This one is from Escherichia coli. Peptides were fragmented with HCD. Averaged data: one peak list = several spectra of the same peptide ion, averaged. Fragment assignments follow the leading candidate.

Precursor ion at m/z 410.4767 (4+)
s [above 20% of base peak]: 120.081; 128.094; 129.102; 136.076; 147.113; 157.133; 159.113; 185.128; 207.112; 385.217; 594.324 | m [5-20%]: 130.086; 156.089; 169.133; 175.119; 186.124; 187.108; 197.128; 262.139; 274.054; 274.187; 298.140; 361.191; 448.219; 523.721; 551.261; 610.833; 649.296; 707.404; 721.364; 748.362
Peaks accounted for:
mz,ion
147.113,y(1) +K
262.139,y(2) +D
594.324,y(5) +GKF
707.404,y(6) +L
610.833,y(10)(2+)
185.128,b(2) +AL
129.102,y(1)-18
130.086,y(1)-17
157.133,a(2)
186.124,int. GK
385.217,int. REV
448.219,int. GKFD
120.081,imm(F)
136.076,imm(Y)
Ranking:
* ALAYEREVLGKFDK (confidence 90%)
Molecular formula: C75H119N19O22
Explained intensity: 59%